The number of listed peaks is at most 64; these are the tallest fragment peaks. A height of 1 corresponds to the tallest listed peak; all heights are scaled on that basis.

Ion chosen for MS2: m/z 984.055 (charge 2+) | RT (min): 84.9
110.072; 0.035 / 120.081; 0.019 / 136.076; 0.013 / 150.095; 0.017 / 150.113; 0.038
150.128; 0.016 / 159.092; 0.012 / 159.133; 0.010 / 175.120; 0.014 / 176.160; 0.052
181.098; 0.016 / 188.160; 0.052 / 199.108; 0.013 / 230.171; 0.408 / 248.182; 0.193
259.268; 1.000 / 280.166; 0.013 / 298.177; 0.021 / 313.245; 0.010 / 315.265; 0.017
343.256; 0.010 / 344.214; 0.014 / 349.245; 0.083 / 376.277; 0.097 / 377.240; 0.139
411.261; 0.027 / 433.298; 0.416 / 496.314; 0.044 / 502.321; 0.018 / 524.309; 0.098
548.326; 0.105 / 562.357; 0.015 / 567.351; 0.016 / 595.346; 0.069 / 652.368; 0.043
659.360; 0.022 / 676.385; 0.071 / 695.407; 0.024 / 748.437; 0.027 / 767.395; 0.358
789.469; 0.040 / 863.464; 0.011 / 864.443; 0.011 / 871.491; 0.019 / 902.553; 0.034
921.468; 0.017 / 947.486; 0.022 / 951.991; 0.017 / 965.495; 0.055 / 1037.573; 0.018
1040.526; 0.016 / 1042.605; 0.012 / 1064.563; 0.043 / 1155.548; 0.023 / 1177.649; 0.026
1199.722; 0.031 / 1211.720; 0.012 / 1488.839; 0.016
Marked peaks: [(433.298, "y2"), (230.171, "intact tag"), (767.395, "b5"), (377.240, "b1"), (548.326, "y3"), (524.309, "b2"), (376.277, "y1"), (349.245, "a1"), (676.385, "y4"), (595.346, "b3"), (965.495, "b7"), (496.314, "a2"), (1064.563, "b8"), (652.368, "b4"), (789.469, "y5"), (902.553, "y6"), (1199.722, "y9"), (411.261, "int(PTVL)"), (1177.649, "b9"), (659.360, "y4-NH3"), (947.486, "b7-H2O"), (298.177, "int(PTV)"), (120.081, "Imm-F"), (567.351, "a3"), (181.098, "int(PT-H2O)"), (199.108, "int(PT)"), (280.166, "int(PTV-H2O)"), (864.443, "b6")]
ID: [+229.1629]-FFAGDPTVLIQN[+0.9840]GK[+229.1629] selected as M+1 (prob. 90%)
Modified residues: a TMT 6/10/11-plex tag on the N-terminus, deamidation on N12 and a TMT 6/10/11-plex tag on K14; Elemental formula: C86[13C]8H146N18[15N]2O25; Share of listed intensity explained: 57%; Protein: UPF0702 transmembrane protein YdfS (ydfS, P96697); Location: 88-101; Species: Bacillus subtilis; Order not shown by the fragments: none

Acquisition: In terms of species, the sample is from Bacillus subtilis PY79. Digestion protease: trypsin. The instrument used was Orbitrap Fusion.